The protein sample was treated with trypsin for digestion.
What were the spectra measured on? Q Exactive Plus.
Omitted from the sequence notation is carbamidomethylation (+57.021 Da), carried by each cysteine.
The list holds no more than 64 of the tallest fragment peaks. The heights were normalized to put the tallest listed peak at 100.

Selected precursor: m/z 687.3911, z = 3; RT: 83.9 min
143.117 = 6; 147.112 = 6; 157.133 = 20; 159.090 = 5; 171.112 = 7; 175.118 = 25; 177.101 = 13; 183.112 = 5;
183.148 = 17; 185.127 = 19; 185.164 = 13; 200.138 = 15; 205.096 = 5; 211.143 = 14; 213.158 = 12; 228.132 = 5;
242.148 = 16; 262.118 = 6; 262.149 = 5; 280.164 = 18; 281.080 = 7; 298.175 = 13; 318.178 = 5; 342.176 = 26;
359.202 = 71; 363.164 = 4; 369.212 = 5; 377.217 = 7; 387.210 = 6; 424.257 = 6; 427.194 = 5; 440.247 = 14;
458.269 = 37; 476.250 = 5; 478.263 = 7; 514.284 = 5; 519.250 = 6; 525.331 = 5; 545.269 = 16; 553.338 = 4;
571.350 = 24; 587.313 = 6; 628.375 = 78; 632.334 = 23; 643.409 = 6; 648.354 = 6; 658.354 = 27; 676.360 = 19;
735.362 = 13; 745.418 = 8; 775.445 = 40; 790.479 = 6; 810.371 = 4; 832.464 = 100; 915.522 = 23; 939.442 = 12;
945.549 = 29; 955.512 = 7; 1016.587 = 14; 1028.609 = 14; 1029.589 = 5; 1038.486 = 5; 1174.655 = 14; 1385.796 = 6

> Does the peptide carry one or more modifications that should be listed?
None.

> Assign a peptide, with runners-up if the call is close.
LAGYASIPLSAALGFGLVPSR (confident)

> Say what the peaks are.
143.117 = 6 [internal LG-28]; 147.112 = 6 [?]; 157.133 = 20 [a2]; 159.090 = 5 [?]; 171.112 = 7 [internal LG]; 175.118 = 25 [y1]; 177.101 = 13 [internal GF-28]; 183.112 = 5 [?];
183.148 = 17 [internal IP-28]; 185.127 = 19 [b2]; 185.164 = 13 [internal LV-28]; 200.138 = 15 [?]; 205.096 = 5 [internal GF]; 211.143 = 14 [internal IP]; 213.158 = 12 [internal LV]; 228.132 = 5 [?];
242.148 = 16 [b3]; 262.118 = 6 [internal GFG]; 262.149 = 5 [y2]; 280.164 = 18 [internal SIP-18]; 281.080 = 7 [?]; 298.175 = 13 [internal SIP]; 318.178 = 5 [internal LGF]; 342.176 = 26 [y3-17];
359.202 = 71 [y3]; 363.164 = 4 [internal AGYA]; 369.212 = 5 [internal ASIP]; 377.217 = 7 [?]; 387.210 = 6 [?]; 424.257 = 6 [?]; 427.194 = 5 [?]; 440.247 = 14 [internal PLSAA];
458.269 = 37 [y4]; 476.250 = 5 [b5]; 478.263 = 7 [?]; 514.284 = 5 [?]; 519.250 = 6 [?]; 525.331 = 5 [?]; 545.269 = 16 [b6-18]; 553.338 = 4 [y5-18];
571.350 = 24 [y5]; 587.313 = 6 [?]; 628.375 = 78 [y6]; 632.334 = 23 [?]; 643.409 = 6 [?]; 648.354 = 6 [?]; 658.354 = 27 [b7-18]; 676.360 = 19 [b7];
735.362 = 13 [?]; 745.418 = 8 [?]; 775.445 = 40 [y7]; 790.479 = 6 [?]; 810.371 = 4 [?]; 832.464 = 100 [y8]; 915.522 = 23 [?]; 939.442 = 12 [?];
945.549 = 29 [y9]; 955.512 = 7 [b10-18]; 1016.587 = 14 [y10]; 1028.609 = 14 [?]; 1029.589 = 5 [?]; 1038.486 = 5 [?]; 1174.655 = 14 [y12]; 1385.796 = 6 [?]

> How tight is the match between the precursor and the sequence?
From the calculated m/z, 687.3895, an error of +2.4 ppm follows.

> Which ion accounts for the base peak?
Ion y8 is the peak at m/z 832.464: the last 8 residues (GFGLVPSR), charge 1+.